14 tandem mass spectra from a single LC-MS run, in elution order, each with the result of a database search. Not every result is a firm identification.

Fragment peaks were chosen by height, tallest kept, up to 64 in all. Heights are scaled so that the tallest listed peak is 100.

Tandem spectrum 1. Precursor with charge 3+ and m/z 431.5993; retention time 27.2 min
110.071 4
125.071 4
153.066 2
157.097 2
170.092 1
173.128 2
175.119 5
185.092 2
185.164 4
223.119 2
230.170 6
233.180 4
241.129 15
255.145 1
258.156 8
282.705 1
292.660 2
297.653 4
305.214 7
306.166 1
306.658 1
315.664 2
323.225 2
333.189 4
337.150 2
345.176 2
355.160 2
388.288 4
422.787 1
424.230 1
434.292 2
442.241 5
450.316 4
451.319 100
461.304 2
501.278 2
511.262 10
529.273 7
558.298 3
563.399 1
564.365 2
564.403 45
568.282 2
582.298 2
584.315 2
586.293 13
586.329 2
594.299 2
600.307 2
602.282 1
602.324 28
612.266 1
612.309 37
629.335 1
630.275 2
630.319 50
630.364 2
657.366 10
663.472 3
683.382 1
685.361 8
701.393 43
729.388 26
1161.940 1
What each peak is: 451.319 = y1 +K[TMTpro] | 564.403 = y2 +I | 282.705 = y2^2 | 663.472 = y3 +V | 258.156 = b2 +TR | 442.241 = b4 +PS | 529.273 = b5 +S | 630.319 = b6 +T | 315.664 = b6^2 | 729.388 = b7 +V | 434.292 = y1-NH3 | 241.129 = b2-NH3 | 424.230 = b4-H2O | 511.262 = b5-H2O | 612.309 = b6-H2O | 306.658 = b6-H2O^2 | 501.278 = a5 | 602.324 = a6 | 701.393 = a7 | 157.097 = PS-CO internal | 185.092 = PS internal | 305.214 = intact tag
Candidate: TRPSSTVIK[TMTpro]
Confidence: 99%
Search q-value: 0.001
Precursor neutral mass: 1291.776 Da
Order taken from the database: T1-R2, P3-S4

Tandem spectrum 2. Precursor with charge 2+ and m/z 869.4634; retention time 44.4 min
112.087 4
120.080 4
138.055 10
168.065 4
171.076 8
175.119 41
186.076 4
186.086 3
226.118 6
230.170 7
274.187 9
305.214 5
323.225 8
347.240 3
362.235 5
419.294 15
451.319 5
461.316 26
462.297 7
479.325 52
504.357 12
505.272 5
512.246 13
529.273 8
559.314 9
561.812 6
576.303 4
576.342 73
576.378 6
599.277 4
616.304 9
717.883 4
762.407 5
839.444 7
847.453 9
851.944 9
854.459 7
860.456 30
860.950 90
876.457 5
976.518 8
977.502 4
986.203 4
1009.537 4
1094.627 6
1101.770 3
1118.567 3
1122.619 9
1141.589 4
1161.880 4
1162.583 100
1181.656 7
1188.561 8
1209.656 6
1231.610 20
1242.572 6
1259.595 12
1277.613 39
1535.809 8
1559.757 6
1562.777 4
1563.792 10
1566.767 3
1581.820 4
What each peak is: 175.119 = y1 +R | 529.273 = y4 +PQQ[Deamidated] | 616.304 = y5 +S | 876.457 = y7 +FI | 977.502 = y8 +T | 1162.583 = y10 +AN | 1277.613 = y11 +N[Deamidated] | 461.316 = b1 +[TMTpro]-R | 576.342 = b2 +N[Deamidated] | 1009.537 = b6 | 505.272 = b6^2 | 1122.619 = b7 +I | 561.812 = b7^2 | 1209.656 = b8 +S | 717.883 = b10^2 +PQ | 1563.792 = b11 +Q[Deamidated] | 512.246 = y4-NH3 | 599.277 = y5-NH3 | 1259.595 = y11-H2O | 559.314 = b2-NH3 | 1094.627 = a7 | 1181.656 = a8 | 1535.809 = a11 | 860.456 = precursor-H2O^2 | 860.950 = precursor-NH3^2 | 186.086 = AN internal | 226.118 = PQ internal | 112.087 = R-NH3 immonium | 120.080 = F immonium | 305.214 = intact tag
Candidate: [TMTpro]-RN[Deamidated]ANTFISPQQ[Deamidated]R
Confidence: 95%
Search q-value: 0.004
Precursor neutral mass: 1736.912 Da
Order taken from the database: A3-N4, P9-Q10

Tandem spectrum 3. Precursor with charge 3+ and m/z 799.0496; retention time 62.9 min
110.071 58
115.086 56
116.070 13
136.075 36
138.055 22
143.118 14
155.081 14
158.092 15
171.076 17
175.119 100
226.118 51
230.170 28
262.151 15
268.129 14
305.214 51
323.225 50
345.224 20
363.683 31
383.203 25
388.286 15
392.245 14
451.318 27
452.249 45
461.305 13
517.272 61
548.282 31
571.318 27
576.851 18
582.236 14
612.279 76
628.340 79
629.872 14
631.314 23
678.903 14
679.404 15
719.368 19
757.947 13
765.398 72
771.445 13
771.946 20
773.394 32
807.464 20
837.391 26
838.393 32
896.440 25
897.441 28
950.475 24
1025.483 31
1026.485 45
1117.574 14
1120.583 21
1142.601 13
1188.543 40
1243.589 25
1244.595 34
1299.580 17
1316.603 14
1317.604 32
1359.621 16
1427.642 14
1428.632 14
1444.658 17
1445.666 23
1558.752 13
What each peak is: 175.119 = y1 +R | 345.224 = y3 +GL | 571.318 = y5 +PE | 628.340 = y6 +G | 765.398 = y7 +H | 383.203 = y7^2 | 896.440 = y8 +M | 1025.483 = y9 +E | 1188.543 = y10 +Y | 1316.603 = y11 +Q | 1444.658 = y12 +Q | 452.249 = b1 +[TMTpro]-M[Oxidation] | 612.279 = b2 +C[Carbamidomethyl] | 837.391 = b4 +PQ | 950.475 = b5 +L | 158.092 = y1-NH3 | 1299.580 = y11-NH3 | 1427.642 = y12-NH3 | 548.282 = b2-CH4SO | 773.394 = b4-CH4SO | 155.081 = GP internal | 226.118 = PQ internal | 110.071 = H immonium | 136.075 = Y immonium | 305.214 = intact tag | 838.393 = b4+i | 897.441 = y8+i | 1026.485 = y9+i | 1317.604 = y11+i | 1445.666 = y12+i
Candidate: [TMTpro]-M[Oxidation]C[Carbamidomethyl]PQLQQYEMHGPEGLR at M+1
Confidence: 99%
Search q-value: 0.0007
Precursor neutral mass: 2394.127 Da (M+1 peak)
Order taken from the database: P3-Q4, P13-E14, G15-L16

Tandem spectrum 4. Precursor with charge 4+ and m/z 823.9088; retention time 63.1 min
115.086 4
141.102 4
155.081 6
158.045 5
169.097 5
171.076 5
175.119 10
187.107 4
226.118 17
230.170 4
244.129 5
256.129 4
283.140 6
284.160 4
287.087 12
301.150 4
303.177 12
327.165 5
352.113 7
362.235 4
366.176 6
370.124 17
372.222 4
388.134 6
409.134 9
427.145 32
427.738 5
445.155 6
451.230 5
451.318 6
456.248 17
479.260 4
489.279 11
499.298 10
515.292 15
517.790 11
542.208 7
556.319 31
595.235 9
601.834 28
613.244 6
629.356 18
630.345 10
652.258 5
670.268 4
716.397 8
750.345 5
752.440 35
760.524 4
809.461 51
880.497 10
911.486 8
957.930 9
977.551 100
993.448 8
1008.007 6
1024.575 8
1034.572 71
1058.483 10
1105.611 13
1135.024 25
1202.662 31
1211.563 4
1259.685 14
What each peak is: 175.119 = y1 +R | 515.292 = y5 | 1058.483 = y11 | 750.345 = y15^2 | 957.930 = y20^2 | 993.448 = y21^2 +A | 1135.024 = y24^2 +P[Oxidation]GL | 362.235 = b1 +[TMTpro]-G | 629.356 = b4 +PP[Oxidation]G | 911.486 = b7 +PQG | 1024.575 = b8 +L | 1211.563 = y26-NH3^2
Candidate: [TMTpro]-GPP[Oxidation]GPQGLP[Oxidation]GLAGTAGEP[Oxidation]GRDGNP[Oxidation]GSDGLP[Oxidation]GR
Confidence: 35%
Other possibilities: none of these (confidence 65%)
Precursor neutral mass: 3291.606 Da

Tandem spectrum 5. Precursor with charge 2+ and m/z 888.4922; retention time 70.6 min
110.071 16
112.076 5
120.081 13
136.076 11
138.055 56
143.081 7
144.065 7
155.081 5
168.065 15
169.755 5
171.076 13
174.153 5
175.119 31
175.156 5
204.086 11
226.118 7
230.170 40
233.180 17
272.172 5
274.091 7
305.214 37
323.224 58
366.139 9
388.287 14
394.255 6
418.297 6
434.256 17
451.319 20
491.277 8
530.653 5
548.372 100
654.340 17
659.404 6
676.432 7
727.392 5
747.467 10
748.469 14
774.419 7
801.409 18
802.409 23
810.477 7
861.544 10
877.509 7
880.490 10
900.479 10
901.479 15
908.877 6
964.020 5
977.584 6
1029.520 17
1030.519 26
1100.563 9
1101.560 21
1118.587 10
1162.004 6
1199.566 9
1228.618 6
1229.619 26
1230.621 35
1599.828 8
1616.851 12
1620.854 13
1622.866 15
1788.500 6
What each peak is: 451.319 = y1 +K[TMTpro] | 548.372 = y2 +P | 676.432 = y3 +Q | 747.467 = y4 +A | 434.256 = b1 +[TMTpro]-Q[Deamidated] | 491.277 = b2 +G | 654.340 = b3 +Y | 801.409 = b4 +F | 900.479 = b5 +V | 1029.520 = b6 +E | 1100.563 = b7 +A | 1228.618 = b8 +Q | 659.404 = y3-NH3 | 120.081 = F immonium | 136.076 = Y immonium | 305.214 = intact tag
Candidate: [TMTpro]-Q[Deamidated]GYFVEAQPK[TMTpro]
Confidence: 99%
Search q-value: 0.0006
Precursor neutral mass: 1774.970 Da
Order taken from the database: none

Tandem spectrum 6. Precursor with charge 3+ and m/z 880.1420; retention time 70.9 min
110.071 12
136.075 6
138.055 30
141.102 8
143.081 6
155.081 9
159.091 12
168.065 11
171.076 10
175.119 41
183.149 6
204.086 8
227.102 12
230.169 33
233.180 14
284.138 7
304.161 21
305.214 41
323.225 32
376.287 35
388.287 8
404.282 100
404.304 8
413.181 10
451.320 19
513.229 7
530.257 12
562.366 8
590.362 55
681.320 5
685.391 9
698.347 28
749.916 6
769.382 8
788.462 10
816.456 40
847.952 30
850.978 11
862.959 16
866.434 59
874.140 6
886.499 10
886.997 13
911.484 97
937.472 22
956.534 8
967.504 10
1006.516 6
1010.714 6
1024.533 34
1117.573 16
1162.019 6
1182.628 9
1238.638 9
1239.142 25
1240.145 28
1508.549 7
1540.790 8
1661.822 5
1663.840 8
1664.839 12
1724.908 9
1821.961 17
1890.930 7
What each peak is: 175.119 = y1 +R | 304.161 = y2 +E | 530.257 = y4 +PE | 698.347 = y6 +PA | 769.382 = y7 +A | 866.434 = y8 +P | 937.472 = y9 +A | 685.391 = y10^2 +K[TMTpro] | 749.916 = y11^2 +E | 1724.908 = y13 +PE | 862.959 = y13^2 | 1821.961 = y14 +P | 911.484 = y14^2 | 1024.533 = y16^2 +PE | 1117.573 = y17^2 +W | 404.282 = b1 +[TMTpro]-V | 590.362 = b2 +W | 816.456 = b4 +PE | 850.978 = b9^2 | 886.499 = b10^2 +A | 513.229 = y4-NH3 | 681.320 = y6-NH3 | 376.287 = a1 | 562.366 = a2 | 788.462 = a4 | 874.140 = precursor-NH3^3 | 227.102 = PE internal | 284.138 = WP internal | 413.181 = WPE internal | 956.534 = PPEEK[TMTpro]A internal | 159.091 = W immonium | 305.214 = intact tag | 886.997 = b10^2+i
Candidate: [TMTpro]-VWPEPPEEK[TMTpro]APAPAPEER at M+1
Confidence: 99%
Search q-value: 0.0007
Precursor neutral mass: 2637.404 Da (M+1 peak)
Order taken from the database: P3-E4, P6-E7, P13-A14, P15-E16

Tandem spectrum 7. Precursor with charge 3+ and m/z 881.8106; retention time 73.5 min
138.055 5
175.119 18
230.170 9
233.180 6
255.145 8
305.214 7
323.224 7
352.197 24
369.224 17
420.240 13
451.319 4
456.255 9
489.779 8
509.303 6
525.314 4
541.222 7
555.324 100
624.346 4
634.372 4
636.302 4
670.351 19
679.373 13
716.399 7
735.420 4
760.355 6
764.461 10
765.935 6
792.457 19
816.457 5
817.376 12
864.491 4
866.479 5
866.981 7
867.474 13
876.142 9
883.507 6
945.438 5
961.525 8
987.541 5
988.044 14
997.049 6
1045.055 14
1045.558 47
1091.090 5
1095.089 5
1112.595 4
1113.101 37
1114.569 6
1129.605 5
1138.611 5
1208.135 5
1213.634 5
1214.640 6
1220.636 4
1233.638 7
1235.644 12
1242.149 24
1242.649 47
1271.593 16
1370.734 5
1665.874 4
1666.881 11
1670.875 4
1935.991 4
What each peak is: 175.119 = y1 +R | 369.224 = y3 +PP | 456.255 = y4 +S | 555.324 = y5 +V | 670.351 = y6 +N[Deamidated] | 1114.569 = y10 | 1213.634 = y11 +V | 1665.874 = y16 | 1112.595 = y21^2 | 420.240 = b1 +[TMTpro]-D | 634.372 = b3 +TL | 735.420 = b4 +T | 489.779 = b6^2 +SR | 866.479 = b14^2 | 987.541 = b16^2 +LE | 1045.055 = b17^2 +N[Deamidated] | 255.145 = y2-NH3 | 352.197 = y3-NH3 | 961.525 = b6-NH3 | 1129.605 = b8-NH3 | 876.142 = precursor-NH3^3 | 305.214 = intact tag | 866.981 = b14^2+i | 1214.640 = y11+i
Candidate: [TMTpro]-DTLTSRPAQGVVTTLEN[Deamidated]VSPPR
Confidence: 99%
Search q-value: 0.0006
Precursor neutral mass: 2642.410 Da
Order taken from the database: T2-L3, S5-R6, P7-V11, L15-E16

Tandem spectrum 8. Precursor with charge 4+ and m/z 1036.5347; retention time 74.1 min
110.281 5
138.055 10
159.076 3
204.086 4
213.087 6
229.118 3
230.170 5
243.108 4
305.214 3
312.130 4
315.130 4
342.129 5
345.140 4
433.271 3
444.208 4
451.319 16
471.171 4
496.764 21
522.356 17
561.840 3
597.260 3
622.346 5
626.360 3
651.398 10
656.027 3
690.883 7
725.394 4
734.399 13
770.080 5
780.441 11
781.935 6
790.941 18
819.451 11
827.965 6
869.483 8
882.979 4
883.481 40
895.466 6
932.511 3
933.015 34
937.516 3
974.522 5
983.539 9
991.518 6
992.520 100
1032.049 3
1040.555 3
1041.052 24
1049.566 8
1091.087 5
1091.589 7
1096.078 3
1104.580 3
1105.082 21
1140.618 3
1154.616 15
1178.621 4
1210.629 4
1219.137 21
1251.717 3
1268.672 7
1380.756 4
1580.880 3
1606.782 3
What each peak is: 451.319 = y1 +K[TMTpro] | 522.356 = y2 +A | 651.398 = y3 +E | 780.441 = y4 +E | 895.466 = y5 +D | 992.520 = y6 +P | 496.764 = y6^2 | 1091.589 = y7 +V | 1178.621 = y8 +S | 1606.782 = y12 | 433.271 = b1 +[TMTpro]-Q | 561.840 = b4^2 +K[TMTpro]QE | 1251.717 = b5 +E | 626.360 = b5^2 | 1380.756 = b6 +E | 690.883 = b6^2 | 734.399 = b7^2 +S | 1580.880 = b8 +L | 790.941 = b8^2 | 819.451 = b9^2 +G | 883.481 = b10^2 +Q | 933.015 = b11^2 +V | 983.539 = b12^2 +T | 1041.052 = b13^2 +D | 1105.082 = b14^2 +Q | 1154.616 = b15^2 +V | 1219.137 = b16^2 +E | 1268.672 = b17^2 +V | 725.394 = b7-H2O^2 | 781.935 = b8-H2O^2 | 1096.078 = b14-H2O^2 | 1210.629 = b16-NH3^2 | 213.087 = PD internal | 229.118 = VE internal | 243.108 = QN internal | 315.130 = N[Deamidated]AQ internal | 342.129 = PDE internal | 345.140 = TDQ internal | 444.208 = QVTD internal | 471.171 = PDEE internal | 305.214 = intact tag
Candidate: [TMTpro]-QK[TMTpro]QEEESLGQVTDQVEVN[Deamidated]AQNSVPDEEAK[TMTpro] at M+1
Confidence: 70%
Other possibilities: [TMTpro]-QK[TMTpro]QEEESLGQVTDQVEVNAQ[Deamidated]NSVPDEEAK[TMTpro] at M+1 (confidence 15%)
Precursor neutral mass: 4142.110 Da (M+1 peak)

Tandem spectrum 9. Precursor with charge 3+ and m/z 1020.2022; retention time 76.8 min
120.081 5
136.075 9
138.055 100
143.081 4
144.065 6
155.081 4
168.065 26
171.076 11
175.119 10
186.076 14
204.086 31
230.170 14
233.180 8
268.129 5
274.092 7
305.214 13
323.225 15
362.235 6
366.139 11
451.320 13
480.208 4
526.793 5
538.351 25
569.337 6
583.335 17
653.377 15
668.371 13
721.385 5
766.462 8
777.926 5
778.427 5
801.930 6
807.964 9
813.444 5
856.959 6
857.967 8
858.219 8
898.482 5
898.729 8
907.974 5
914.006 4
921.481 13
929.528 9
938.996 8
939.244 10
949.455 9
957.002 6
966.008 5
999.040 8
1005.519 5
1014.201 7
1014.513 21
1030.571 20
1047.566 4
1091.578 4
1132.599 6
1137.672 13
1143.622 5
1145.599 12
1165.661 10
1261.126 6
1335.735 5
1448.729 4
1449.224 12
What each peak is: 451.320 = y1 +K[TMTpro] | 538.351 = y2 +S | 653.377 = y3 +N[Deamidated] | 766.462 = y4 +L | 929.528 = y5 +Y | 1030.571 = y6 +T | 362.235 = b1 +[TMTpro]-G | 721.385 = b11^2 | 777.926 = b12^2 +I | 813.444 = b13^2 +A | 856.959 = b14^2 +S | 921.481 = b15^2 +E | 957.002 = b16^2 +A | 136.075 = Y immonium | 305.214 = intact tag | 778.427 = b12^2+i
Candidate: [TMTpro]-GSVLSREYSGTIASEANTYLN[Deamidated]SK[TMTpro] at M+2
Confidence: 85%
Other possibilities: none of these (confidence 15%)
Precursor neutral mass: 3057.585 Da (M+2 peak)
Order taken from the database: S2-T11

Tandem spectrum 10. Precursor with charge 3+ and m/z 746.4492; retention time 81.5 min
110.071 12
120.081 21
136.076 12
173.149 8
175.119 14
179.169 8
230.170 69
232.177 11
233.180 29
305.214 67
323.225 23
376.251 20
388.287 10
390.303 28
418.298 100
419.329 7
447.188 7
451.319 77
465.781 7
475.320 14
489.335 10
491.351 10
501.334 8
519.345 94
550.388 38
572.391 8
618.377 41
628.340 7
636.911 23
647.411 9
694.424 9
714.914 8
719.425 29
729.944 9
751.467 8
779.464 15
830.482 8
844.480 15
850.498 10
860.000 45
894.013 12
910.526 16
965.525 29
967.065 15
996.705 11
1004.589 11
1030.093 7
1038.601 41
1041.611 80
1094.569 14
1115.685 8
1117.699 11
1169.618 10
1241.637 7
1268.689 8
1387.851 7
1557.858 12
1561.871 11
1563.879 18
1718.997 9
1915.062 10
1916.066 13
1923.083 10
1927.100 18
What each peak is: nothing assigned
Candidate: no confident match
Precursor neutral mass: 2236.326 Da

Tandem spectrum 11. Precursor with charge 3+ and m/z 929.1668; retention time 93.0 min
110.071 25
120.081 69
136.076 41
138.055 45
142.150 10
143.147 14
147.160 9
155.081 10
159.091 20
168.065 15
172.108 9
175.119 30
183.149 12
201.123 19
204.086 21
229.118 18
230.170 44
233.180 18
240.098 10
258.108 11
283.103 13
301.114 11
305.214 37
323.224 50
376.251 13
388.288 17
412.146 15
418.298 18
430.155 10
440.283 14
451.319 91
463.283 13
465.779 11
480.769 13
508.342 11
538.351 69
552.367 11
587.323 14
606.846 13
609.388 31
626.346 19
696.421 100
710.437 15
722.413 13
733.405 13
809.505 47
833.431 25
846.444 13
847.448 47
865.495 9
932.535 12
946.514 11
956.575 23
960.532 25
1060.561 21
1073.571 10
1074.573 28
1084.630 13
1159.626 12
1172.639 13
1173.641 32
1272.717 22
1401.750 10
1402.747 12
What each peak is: 451.319 = y1 +K[TMTpro] | 538.351 = y2 +S | 609.388 = y3 +A | 696.421 = y4 +S | 809.505 = y5 +I | 956.575 = y6 +F | 1084.630 = y7 +Q | 418.298 = b1 +[TMTpro]-L | 733.405 = b4 +GED[Methyl] | 847.448 = b5 +N | 960.532 = b6 +I | 1074.573 = b7 +N | 1173.641 = b8 +V | 1272.717 = b9 +V | 1401.750 = b10 +E | 932.535 = a6 | 201.123 = IS internal | 229.118 = VE internal | 240.098 = EQ-H2O internal | 258.108 = EQ internal | 283.103 = EGN-H2O internal | 301.114 = EGN internal | 430.155 = GED[Methyl]N internal | 120.081 = F immonium | 305.214 = intact tag | 1402.747 = b10+i
Candidate: [TMTpro]-LGED[Methyl]NINVVEGNEQFISASK[TMTpro]
Confidence: 45%
Other possibilities: [TMTpro]-LGE[Methyl]DNINVVEGNEQFISASK[TMTpro] (confidence 45%)
Precursor neutral mass: 2784.479 Da

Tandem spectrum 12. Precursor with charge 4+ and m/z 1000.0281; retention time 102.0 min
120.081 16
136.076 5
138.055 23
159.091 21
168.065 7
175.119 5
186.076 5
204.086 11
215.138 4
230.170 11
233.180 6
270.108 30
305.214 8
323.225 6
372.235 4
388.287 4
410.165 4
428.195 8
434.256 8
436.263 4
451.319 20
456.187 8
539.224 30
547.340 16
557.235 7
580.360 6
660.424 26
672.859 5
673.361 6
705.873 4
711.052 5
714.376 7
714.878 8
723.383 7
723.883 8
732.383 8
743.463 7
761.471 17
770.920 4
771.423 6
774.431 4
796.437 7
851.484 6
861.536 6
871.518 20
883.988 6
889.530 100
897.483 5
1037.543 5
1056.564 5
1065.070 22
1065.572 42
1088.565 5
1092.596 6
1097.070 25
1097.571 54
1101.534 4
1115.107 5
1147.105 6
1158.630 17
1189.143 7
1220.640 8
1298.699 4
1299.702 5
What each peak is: nothing assigned
Candidate: no confident match
Precursor neutral mass: 3996.083 Da

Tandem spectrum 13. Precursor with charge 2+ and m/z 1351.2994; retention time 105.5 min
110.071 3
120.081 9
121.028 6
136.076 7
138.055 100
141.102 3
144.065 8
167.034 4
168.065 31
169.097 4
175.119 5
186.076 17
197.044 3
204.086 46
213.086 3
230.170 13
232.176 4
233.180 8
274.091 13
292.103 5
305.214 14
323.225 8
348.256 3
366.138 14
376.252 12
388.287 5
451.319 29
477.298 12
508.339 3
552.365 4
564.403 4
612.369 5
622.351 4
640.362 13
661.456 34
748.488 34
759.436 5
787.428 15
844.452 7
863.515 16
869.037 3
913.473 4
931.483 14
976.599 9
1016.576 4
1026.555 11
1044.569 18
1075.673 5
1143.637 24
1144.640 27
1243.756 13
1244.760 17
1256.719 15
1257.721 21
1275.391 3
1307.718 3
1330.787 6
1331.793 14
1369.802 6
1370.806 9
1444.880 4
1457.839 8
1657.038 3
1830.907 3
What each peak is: 451.319 = y1 +K[TMTpro] | 564.403 = y2 +L | 661.456 = y3 +P | 748.488 = y4 +S | 863.515 = y5 +D | 976.599 = y6 +I | 1075.673 = y7 +V | 1243.756 = y9 +PA | 1330.787 = y10 +S | 376.252 = b1 +[TMTpro]-A | 477.298 = b2 +T | 640.362 = b3 +Y | 787.428 = b4 +F | 844.452 = b5 +G | 931.483 = b6 +S | 1044.569 = b7 +I | 1143.637 = b8 +V | 1256.719 = b9 +L | 1369.802 = b10 +L | 622.351 = b3-H2O | 913.473 = b6-H2O | 1026.555 = b7-H2O | 348.256 = a1 | 612.369 = a3 | 759.436 = a4 | 1016.576 = a7 | 141.102 = PA-CO internal | 169.097 = PA internal | 120.081 = F immonium | 136.076 = Y immonium | 305.214 = intact tag | 1144.640 = b8+i | 1244.760 = y9+i | 1257.721 = b9+i | 1331.793 = y10+i | 1370.806 = b10+i
Candidate: [TMTpro]-ATYFGSIVLLSPAVIDSPLK[TMTpro] at M+2
Confidence: 99%
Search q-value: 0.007
Precursor neutral mass: 2700.584 Da (M+2 peak)
Order taken from the database: P12-A13

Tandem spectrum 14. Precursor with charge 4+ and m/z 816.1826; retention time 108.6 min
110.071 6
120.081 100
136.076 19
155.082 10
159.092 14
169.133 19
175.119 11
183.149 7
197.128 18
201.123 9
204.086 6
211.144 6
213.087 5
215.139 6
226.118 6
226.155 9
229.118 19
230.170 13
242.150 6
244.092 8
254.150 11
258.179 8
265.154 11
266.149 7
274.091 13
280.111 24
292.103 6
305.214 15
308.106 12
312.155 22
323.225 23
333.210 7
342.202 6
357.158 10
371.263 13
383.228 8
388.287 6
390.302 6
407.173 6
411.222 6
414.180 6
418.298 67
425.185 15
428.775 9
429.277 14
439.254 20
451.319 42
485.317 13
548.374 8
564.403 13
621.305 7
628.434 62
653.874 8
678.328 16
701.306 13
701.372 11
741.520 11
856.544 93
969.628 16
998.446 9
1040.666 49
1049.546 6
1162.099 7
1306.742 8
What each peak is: 265.154 = y2 +FV | 425.185 = y3 +C[Carbamidomethyl] | 621.305 = y5 +PV | 678.328 = y6 +G | 418.298 = b1 +[TMTpro]-L | 628.434 = b3 +PI | 741.520 = b4 +I | 856.544 = b5 +D | 969.628 = b6 +L | 1040.666 = b7 +A | 407.173 = y3-H2O | 390.302 = a1 | 155.082 = GP internal | 169.133 = PV-CO internal | 183.149 = PI-CO internal | 197.128 = PV internal | 201.123 = ID-CO internal | 211.144 = PI internal | 229.118 = ID internal | 244.092 = DQ internal | 254.150 = GPV internal | 280.111 = C[Carbamidomethyl]F-CO internal | 308.106 = C[Carbamidomethyl]F internal | 312.155 = PVD internal | 342.202 = IID internal | 357.158 = PVC[Carbamidomethyl] internal | 411.222 = PVDV internal | 414.180 = GPVC[Carbamidomethyl] internal | 439.254 = PIID internal | 120.081 = F immonium | 305.214 = intact tag
Candidate: [TMTpro]-LPIIDLAPVDVGGTDQEFGVEIGPVC[Carbamidomethyl]FV at M+1
Confidence: 90%
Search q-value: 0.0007
Precursor neutral mass: 3260.701 Da (M+1 peak)
Order taken from the database: P2-I3, P8-I22, P24-V25, F27-V28

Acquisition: Material from Homo sapiens was analysed. The digestion used trypsin. Fragmentation was carried out by HCD, with Orbitrap Exploris 480 as the instrument.